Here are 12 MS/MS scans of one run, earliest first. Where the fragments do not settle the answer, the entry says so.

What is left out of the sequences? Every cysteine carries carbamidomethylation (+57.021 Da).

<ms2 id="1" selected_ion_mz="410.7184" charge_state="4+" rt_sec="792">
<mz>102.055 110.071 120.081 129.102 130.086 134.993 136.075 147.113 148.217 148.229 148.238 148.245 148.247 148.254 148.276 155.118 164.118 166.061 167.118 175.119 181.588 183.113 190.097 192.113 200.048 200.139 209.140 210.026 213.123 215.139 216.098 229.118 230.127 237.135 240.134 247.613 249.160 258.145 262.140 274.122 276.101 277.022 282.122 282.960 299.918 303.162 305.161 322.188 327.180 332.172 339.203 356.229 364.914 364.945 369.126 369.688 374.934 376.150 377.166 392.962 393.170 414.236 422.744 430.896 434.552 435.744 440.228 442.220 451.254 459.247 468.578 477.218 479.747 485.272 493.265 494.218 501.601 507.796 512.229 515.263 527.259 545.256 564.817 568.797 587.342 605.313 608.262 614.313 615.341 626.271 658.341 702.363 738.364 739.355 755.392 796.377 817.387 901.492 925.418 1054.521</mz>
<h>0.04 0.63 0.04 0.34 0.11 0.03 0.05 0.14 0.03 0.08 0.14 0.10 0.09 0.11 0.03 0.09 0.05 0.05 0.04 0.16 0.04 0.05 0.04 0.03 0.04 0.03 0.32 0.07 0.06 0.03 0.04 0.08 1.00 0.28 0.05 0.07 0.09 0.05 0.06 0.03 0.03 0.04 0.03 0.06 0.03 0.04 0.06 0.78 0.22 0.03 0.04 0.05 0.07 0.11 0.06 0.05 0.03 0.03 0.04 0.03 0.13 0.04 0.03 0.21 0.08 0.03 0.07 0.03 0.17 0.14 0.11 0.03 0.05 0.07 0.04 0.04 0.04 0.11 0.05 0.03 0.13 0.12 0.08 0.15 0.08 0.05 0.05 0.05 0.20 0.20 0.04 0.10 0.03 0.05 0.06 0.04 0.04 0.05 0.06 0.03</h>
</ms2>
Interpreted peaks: nothing assigned
Best match: no confident match

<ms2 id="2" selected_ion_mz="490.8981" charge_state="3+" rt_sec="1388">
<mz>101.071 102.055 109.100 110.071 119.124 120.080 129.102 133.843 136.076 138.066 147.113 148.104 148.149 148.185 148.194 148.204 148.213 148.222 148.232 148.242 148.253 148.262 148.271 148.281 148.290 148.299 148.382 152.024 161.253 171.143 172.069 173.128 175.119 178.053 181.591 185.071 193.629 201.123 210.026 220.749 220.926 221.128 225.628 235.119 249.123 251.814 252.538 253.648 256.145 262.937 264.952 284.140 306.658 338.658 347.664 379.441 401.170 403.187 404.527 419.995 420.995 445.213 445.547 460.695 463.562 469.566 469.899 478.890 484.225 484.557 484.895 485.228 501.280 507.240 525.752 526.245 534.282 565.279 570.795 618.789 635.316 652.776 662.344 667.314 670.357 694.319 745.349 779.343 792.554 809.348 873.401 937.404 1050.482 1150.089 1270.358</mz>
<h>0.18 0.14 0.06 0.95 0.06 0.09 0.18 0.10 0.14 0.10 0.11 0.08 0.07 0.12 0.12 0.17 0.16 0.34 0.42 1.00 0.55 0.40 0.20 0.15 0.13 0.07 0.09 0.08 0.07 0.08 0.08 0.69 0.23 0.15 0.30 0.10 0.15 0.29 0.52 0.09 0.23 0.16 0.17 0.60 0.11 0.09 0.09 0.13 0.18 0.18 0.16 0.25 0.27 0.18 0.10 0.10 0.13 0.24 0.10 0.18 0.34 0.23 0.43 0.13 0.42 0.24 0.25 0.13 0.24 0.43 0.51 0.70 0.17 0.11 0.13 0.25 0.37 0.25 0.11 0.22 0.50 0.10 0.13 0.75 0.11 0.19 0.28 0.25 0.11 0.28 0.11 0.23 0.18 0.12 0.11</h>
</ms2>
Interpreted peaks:
m/z 175.119: y1 +R
m/z 225.628: y3^2+ +M[+15.9949]K
m/z 565.279: y4 +D
m/z 694.319: y5 +E
m/z 347.664: y5^2+
m/z 809.348: y6 +D
m/z 937.404: y7 +Q
m/z 1050.482: y8 +L
m/z 525.752: y8^2+
m/z 618.789: y9^2+ +W
m/z 667.314: y10^2+ +P
m/z 445.213: y10^3+
m/z 235.119: b2 +HP
m/z 534.282: b4 +WL
m/z 662.344: b5 +Q
m/z 193.629: y3-CH4SO^2+
m/z 501.280: y4-CH4SO
m/z 338.658: y5-H2O^2+
m/z 745.349: y6-CH4SO
m/z 873.401: y7-CH4SO
m/z 460.695: y7-NH3^2+
m/z 635.316: y10-CH4SO^2+
m/z 403.187: b3-H2O
m/z 469.566: precursor-CH4SO^3+
m/z 484.895: precursor-H2O^3+
m/z 485.228: precursor-NH3^3+
m/z 101.071: immonium Q
m/z 102.055: immonium E
m/z 110.071: immonium H
m/z 469.899: precursor-CH4SO^3+ 13C
Best match: HPWLQDEDM[+15.9949]KR
Estimated confidence: very strong, 99%
Alternative assignments: n/a
Molecular formula: C63H95N19O20S

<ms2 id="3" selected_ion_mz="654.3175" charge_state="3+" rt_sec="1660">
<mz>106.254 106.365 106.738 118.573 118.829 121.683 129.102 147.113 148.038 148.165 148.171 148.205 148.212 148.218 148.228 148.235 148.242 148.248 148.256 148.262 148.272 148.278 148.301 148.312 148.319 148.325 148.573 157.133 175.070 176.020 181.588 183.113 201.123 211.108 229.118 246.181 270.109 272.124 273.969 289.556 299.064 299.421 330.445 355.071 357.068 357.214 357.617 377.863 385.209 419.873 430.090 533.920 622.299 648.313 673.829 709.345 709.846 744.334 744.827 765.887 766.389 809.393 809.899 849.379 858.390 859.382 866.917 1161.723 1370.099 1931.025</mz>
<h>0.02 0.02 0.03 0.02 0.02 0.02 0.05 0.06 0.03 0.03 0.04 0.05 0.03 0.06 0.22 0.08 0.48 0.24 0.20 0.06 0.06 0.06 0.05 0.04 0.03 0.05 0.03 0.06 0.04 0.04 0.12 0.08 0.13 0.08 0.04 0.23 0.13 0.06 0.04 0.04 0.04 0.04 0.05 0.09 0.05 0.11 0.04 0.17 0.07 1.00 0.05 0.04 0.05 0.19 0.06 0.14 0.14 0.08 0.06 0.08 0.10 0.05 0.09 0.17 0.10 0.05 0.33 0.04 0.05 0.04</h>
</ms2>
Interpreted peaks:
m/z 147.113: y1 +K
m/z 246.181: y2 +V
m/z 673.829: y11^2+
m/z 709.345: y12^2+ +A
m/z 765.887: y13^2+ +L
m/z 866.917: y15^2+ +DS
m/z 229.118: b2 +EV
m/z 858.390: b15^2+
m/z 129.102: y1-H2O
m/z 211.108: b2-H2O
m/z 849.379: b15-H2O^2+
m/z 201.123: a2
m/z 648.313: precursor-H2O^3+
m/z 709.846: y12^2+ 13C
m/z 766.389: y13^2+ 13C
Best match: EVDSLADRFNQSHTDVK
Estimated confidence: strong, 90%
Alternative assignments: n/a
Molecular formula: C82H129N25O31

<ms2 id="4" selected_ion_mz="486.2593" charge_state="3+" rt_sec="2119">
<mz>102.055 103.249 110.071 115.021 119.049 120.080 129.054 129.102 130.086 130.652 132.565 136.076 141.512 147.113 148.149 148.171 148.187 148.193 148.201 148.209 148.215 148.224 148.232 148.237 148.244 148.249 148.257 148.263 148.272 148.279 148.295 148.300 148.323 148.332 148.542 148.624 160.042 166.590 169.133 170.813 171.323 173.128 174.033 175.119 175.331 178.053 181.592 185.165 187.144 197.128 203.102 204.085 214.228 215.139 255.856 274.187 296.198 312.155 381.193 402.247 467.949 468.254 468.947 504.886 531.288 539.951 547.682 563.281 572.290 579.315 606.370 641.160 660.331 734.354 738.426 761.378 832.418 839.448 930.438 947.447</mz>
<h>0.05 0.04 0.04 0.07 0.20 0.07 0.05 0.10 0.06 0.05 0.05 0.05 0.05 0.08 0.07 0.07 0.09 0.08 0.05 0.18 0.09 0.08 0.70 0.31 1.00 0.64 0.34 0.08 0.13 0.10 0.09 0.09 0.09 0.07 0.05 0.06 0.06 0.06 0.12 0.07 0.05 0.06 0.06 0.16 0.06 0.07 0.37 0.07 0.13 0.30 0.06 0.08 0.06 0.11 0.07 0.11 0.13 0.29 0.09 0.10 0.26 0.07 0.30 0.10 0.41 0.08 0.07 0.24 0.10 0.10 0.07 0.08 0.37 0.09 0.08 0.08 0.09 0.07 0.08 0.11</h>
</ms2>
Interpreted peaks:
m/z 175.119: y1 +R
m/z 274.187: y2 +V
m/z 402.247: y3 +Q
m/z 531.288: y4 +E
m/z 660.331: y5 +E
m/z 761.378: y6 +T
m/z 381.193: y6^2+
m/z 832.418: y7 +A
m/z 947.447: y8 +D
m/z 572.290: y10^2+ +PV
m/z 215.139: b2 +IT
m/z 563.281: y10-H2O^2+
m/z 197.128: b2-H2O
m/z 296.198: b3-H2O
m/z 187.144: a2
m/z 312.155: internal PVD
m/z 102.055: immonium E
Best match: ITVPVDATEEQVR
Estimated confidence: very strong, 99%
Alternative assignments: n/a
Molecular formula: C62H105N17O23

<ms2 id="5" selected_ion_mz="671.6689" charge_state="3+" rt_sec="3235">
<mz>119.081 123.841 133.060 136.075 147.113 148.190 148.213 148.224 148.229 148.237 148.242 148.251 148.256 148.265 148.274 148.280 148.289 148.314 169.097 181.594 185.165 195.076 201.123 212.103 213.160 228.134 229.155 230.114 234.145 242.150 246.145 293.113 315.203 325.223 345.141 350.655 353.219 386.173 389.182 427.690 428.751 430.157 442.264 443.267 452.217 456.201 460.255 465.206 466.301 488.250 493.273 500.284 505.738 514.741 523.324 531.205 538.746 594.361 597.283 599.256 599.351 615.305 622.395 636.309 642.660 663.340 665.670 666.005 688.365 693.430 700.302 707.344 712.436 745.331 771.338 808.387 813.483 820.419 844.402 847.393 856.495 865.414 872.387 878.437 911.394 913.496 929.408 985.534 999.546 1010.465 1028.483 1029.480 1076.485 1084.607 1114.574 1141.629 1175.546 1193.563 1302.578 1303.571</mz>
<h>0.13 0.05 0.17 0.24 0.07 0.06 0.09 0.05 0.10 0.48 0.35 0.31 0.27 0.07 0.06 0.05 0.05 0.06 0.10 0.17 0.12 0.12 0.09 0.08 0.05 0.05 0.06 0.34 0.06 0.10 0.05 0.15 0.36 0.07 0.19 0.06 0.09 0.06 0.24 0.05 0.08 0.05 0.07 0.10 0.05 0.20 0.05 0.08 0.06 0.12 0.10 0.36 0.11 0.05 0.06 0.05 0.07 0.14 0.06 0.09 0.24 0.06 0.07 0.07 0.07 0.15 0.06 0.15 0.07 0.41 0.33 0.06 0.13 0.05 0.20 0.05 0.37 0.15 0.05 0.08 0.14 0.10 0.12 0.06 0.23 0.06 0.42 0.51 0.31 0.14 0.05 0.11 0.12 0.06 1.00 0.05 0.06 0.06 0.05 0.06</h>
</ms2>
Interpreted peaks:
m/z 147.113: y1 +K
m/z 234.145: y2 +S
m/z 452.217: y4 +M[+15.9949]A
m/z 599.256: y5 +M[+15.9949]
m/z 700.302: y6 +T
m/z 350.655: y6^2+
m/z 771.338: y7 +A
m/z 386.173: y7^2+
m/z 872.387: y8 +T
m/z 929.408: y9 +G
m/z 465.206: y9^2+
m/z 1028.483: y10 +V
m/z 514.741: y10^2+
m/z 169.097: b2 +AP
m/z 353.219: b4 +AI
m/z 466.301: b5 +L
m/z 594.361: b6 +Q
m/z 693.430: b7 +V
m/z 856.495: b8 +Y
m/z 985.534: b9 +E
m/z 1084.607: b10 +V
m/z 1141.629: b11 +G
m/z 707.344: y7-CH4SO
m/z 808.387: y8-CH4SO
m/z 427.690: y8-H2O^2+
m/z 865.414: y9-CH4SO
m/z 911.394: y9-H2O
m/z 456.201: y9-H2O^2+
m/z 1010.465: y10-H2O
m/z 505.738: y10-H2O^2+
m/z 1302.578: y12-H2O
m/z 878.437: y16-H2O^2+
m/z 325.223: a4
m/z 665.670: precursor-H2O^3+
m/z 666.005: precursor-NH3^3+
m/z 212.103: internal GTA-H2O
m/z 230.114: internal GTA
m/z 523.324: internal PAILQ
m/z 622.395: internal PAILQV
m/z 136.075: immonium Y
m/z 1303.571: y12-H2O 13C
Best match: APAILQVYEVGTATM[+15.9949]M[+15.9949]ASK
Estimated confidence: strong, 90%
Alternative assignments: n/a
Molecular formula: C87H145N21O29S2

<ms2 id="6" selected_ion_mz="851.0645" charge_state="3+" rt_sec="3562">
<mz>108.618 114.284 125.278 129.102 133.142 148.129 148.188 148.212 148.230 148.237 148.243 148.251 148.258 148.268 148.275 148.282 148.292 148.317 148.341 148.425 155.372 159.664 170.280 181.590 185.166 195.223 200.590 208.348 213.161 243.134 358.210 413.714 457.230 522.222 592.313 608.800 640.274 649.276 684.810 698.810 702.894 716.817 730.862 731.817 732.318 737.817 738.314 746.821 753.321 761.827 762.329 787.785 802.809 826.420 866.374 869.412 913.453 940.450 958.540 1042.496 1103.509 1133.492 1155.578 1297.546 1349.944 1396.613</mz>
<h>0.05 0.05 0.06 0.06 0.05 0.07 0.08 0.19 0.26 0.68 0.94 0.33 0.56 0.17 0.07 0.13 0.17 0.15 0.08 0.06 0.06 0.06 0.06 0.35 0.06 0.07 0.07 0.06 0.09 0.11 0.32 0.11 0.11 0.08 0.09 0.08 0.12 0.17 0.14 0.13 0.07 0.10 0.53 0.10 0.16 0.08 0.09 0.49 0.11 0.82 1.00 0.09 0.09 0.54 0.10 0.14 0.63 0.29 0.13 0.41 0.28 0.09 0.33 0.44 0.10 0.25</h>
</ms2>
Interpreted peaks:
m/z 358.210: y3 +PNK
m/z 826.420: y7
m/z 413.714: y7^2+
m/z 913.453: y8 +S
m/z 457.230: y8^2+
m/z 1042.496: y9 +E
m/z 1155.578: y10 +L
m/z 866.374: b7
m/z 1297.546: b12
m/z 649.276: b12^2+
m/z 1396.613: b13 +V
m/z 698.810: b13^2+
m/z 129.102: y1-H2O
m/z 640.274: b12-H2O^2+
Best match: DENAWHISTEGGVLESPWNAPNK
Estimated confidence: strong, 90%
Alternative assignments: n/a
Molecular formula: C112H163N31O38

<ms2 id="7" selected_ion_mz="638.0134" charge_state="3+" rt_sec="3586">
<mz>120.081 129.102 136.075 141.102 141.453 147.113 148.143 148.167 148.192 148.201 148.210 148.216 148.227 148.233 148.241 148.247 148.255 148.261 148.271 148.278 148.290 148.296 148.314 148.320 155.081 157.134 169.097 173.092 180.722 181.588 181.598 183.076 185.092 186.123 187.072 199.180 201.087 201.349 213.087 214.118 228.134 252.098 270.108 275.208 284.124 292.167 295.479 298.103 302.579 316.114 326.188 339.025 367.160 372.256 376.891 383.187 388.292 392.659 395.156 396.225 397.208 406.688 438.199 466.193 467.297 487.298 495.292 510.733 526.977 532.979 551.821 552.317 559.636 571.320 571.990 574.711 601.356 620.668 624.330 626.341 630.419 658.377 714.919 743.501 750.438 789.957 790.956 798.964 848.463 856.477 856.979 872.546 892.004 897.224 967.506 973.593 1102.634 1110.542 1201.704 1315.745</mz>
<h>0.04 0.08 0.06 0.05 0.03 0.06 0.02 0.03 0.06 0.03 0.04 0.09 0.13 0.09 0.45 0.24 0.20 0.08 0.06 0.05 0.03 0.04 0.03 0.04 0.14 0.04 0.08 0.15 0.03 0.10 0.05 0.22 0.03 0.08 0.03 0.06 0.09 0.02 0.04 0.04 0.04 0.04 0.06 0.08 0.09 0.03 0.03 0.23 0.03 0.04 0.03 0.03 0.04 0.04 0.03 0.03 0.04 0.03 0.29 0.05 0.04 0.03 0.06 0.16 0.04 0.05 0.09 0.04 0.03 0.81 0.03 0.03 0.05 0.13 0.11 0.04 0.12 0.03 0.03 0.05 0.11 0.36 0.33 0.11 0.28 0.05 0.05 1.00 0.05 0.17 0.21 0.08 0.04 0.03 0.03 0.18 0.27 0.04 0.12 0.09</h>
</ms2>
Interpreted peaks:
m/z 147.113: y1 +K
m/z 275.208: y2 +K
m/z 388.292: y3 +L
m/z 630.419: y5 +EI
m/z 743.501: y6 +I
m/z 372.256: y6^2+
m/z 872.546: y7 +E
m/z 973.593: y8 +T
m/z 487.298: y8^2+
m/z 1102.634: y9 +E
m/z 551.821: y9^2+
m/z 1201.704: y10 +V
m/z 601.356: y10^2+
m/z 1315.745: y11 +N
m/z 658.377: y11^2+
m/z 714.919: y12^2+ +L
m/z 750.438: y13^2+ +A
m/z 798.964: y14^2+ +P
m/z 532.979: y14^3+
m/z 856.477: y15^2+ +D
m/z 571.320: y15^3+
m/z 892.004: y16^2+ +A
m/z 201.087: b2 +EA
m/z 316.114: b3 +D
m/z 129.102: y1-H2O
m/z 789.957: y14-H2O^2+
m/z 183.076: b2-H2O
m/z 298.103: b3-H2O
m/z 395.156: b4-H2O
m/z 466.193: b5-H2O
m/z 173.092: a2
m/z 141.102: internal PA-CO
m/z 169.097: internal PA
m/z 185.092: internal DP-CO
m/z 186.123: internal NV-CO
m/z 187.072: internal AD
m/z 213.087: internal DP
m/z 214.118: internal NV
m/z 228.134: internal LN
m/z 284.124: internal ADP
m/z 396.225: internal PALN
m/z 397.208: internal DPAL
m/z 495.292: internal PALNV
m/z 624.330: internal PALNVE
m/z 552.317: y9^2+ 13C
m/z 856.979: y15^2+ 13C
Best match: EADPALNVETEIEILKK
Estimated confidence: very strong, 99%
Alternative assignments: n/a
Molecular formula: C84H142N20O30

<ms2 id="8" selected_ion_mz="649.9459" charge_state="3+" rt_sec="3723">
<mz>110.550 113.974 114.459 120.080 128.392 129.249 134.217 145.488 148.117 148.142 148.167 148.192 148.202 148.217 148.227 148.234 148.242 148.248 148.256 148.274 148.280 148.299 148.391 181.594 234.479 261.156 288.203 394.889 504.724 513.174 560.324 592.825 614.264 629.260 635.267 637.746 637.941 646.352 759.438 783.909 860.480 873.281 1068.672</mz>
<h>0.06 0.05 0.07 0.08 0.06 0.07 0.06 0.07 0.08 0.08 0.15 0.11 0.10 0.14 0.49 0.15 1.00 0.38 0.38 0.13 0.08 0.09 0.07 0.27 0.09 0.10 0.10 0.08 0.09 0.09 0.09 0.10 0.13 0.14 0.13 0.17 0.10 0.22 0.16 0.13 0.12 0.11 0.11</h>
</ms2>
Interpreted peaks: nothing assigned
Best match: no peptide assigned

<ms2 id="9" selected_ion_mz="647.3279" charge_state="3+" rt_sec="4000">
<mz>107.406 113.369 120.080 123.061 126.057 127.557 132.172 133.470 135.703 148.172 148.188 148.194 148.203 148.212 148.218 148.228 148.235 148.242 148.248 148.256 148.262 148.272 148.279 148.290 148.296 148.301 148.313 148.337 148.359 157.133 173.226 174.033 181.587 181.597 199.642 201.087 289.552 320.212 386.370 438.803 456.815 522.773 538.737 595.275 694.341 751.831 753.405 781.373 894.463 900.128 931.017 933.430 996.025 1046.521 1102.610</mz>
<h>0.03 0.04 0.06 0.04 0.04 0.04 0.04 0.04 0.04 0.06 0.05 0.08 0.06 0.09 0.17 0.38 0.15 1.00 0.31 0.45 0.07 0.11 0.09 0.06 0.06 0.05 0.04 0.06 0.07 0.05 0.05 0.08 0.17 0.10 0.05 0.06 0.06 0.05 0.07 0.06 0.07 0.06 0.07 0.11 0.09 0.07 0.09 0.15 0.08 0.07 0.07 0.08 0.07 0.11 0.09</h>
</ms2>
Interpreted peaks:
m/z 595.275: y5
m/z 694.341: y6 +V
m/z 781.373: y7 +S
m/z 894.463: y8 +L
m/z 933.430: b9
m/z 1046.521: b10 +L
m/z 120.080: immonium F
Best match: VTFQVDADGLLSVTAM[+15.9949]EK
Estimated confidence: strong, 90%
Alternative assignments: n/a
Molecular formula: C84H138N20O30S

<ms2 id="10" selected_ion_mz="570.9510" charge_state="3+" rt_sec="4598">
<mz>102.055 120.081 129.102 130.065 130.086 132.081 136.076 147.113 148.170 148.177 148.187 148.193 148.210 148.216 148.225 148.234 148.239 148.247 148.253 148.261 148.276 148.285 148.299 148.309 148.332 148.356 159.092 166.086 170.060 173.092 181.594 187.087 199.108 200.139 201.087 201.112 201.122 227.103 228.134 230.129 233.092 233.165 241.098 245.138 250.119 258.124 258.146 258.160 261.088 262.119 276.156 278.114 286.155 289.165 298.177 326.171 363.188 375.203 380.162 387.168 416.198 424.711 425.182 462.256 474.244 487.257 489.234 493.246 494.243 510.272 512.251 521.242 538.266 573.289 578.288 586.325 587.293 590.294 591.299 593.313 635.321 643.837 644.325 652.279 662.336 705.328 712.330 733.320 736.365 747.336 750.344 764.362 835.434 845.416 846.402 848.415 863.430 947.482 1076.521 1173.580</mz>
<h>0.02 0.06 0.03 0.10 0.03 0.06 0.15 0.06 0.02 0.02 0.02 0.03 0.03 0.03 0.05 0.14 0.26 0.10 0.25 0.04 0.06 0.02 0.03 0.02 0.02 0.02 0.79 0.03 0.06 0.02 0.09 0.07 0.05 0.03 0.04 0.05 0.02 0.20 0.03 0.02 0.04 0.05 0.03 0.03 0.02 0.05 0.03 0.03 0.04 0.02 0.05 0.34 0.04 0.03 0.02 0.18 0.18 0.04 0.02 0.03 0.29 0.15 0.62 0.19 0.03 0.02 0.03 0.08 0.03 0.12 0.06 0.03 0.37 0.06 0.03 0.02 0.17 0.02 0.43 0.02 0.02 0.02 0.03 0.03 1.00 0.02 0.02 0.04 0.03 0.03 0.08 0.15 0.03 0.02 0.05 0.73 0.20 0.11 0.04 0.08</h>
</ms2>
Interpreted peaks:
m/z 147.113: y1 +K
m/z 276.156: y2 +E
m/z 363.188: y3 +S
m/z 462.256: y4 +V
m/z 591.299: y5 +E
m/z 662.336: y6 +A
m/z 848.415: y7 +W
m/z 424.711: y7^2+
m/z 947.482: y8 +V
m/z 474.244: y8^2+
m/z 1076.521: y9 +E
m/z 1173.580: y10 +P
m/z 587.293: y10^2+
m/z 643.837: y11^2+ +I
m/z 278.114: b2 +YN
m/z 425.182: b3 +F
m/z 538.266: b4 +I
m/z 635.321: b5 +P
m/z 764.362: b6 +E
m/z 863.430: b7 +V
m/z 129.102: y1-H2O
m/z 130.086: y1-NH3
m/z 258.146: y2-H2O
m/z 173.092: y3-H2O^2+
m/z 573.289: y5-H2O
m/z 644.325: y6-H2O
m/z 416.198: y7-NH3^2+
m/z 578.288: y10-H2O^2+
m/z 261.088: b2-NH3
m/z 521.242: b4-NH3
m/z 747.336: b6-NH3
m/z 845.416: b7-H2O
m/z 846.402: b7-NH3
m/z 250.119: a2
m/z 510.272: a4
m/z 736.365: a6
m/z 835.434: a7
m/z 199.108: internal PE-CO
m/z 201.087: internal AE
m/z 227.103: internal PE
m/z 230.129: internal WA-CO
m/z 258.124: internal WA
m/z 258.160: internal VW-CO
m/z 262.119: internal NF
m/z 286.155: internal VW
m/z 326.171: internal PEV
m/z 375.203: internal NFI
m/z 387.168: internal WAE
m/z 487.257: internal FIPE
m/z 512.251: internal PEVW
m/z 712.330: internal PEVWAE
m/z 102.055: immonium E
m/z 120.081: immonium F
m/z 136.076: immonium Y
m/z 159.092: immonium W
Best match: YNFIPEVWAEVSEK
Estimated confidence: very strong, 99%
Alternative assignments: n/a
Molecular formula: C81H115N17O24

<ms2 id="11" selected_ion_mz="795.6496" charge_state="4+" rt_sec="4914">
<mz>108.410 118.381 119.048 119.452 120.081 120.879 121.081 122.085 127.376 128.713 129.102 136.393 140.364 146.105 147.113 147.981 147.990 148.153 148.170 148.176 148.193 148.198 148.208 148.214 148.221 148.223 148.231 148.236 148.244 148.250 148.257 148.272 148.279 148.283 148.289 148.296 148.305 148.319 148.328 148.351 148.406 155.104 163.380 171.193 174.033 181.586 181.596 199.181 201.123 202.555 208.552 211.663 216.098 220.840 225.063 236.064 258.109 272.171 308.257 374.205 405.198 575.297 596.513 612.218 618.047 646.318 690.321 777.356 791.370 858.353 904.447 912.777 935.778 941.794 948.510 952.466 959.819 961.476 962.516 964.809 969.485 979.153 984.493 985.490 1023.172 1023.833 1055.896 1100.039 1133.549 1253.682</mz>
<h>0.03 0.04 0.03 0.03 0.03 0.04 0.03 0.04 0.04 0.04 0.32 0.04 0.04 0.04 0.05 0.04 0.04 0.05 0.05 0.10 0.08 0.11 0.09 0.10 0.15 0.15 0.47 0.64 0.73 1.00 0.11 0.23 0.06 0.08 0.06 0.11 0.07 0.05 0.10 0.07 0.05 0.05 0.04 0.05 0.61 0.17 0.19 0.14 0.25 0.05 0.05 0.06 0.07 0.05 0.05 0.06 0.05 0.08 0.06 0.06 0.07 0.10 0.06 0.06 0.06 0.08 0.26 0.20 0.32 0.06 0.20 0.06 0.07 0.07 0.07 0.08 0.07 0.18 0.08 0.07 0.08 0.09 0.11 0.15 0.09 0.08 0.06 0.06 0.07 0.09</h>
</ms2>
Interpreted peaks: nothing assigned
Best match: unassigned

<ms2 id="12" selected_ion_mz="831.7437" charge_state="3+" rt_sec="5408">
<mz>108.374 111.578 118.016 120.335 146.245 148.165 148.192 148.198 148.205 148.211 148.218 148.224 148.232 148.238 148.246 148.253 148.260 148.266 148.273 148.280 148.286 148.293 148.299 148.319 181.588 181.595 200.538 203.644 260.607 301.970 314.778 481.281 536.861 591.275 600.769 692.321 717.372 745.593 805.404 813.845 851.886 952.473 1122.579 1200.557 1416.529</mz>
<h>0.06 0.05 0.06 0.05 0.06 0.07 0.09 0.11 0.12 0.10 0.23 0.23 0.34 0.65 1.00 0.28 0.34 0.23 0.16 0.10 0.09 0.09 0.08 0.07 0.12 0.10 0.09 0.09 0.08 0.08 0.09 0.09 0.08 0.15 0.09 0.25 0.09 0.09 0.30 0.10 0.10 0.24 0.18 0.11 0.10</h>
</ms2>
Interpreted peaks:
m/z 591.275: y5
m/z 692.321: y6 +T
m/z 805.404: y7 +L
m/z 952.473: y8 +F
m/z 1122.579: y10 +GL
Best match: WDEVGVDVVAEATGLFLTDETAR
Estimated confidence: weak, 60%
Alternative assignments: anything else (weak, 40%)

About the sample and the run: Cleaved with trypsin. Run on Orbitrap Eclipse.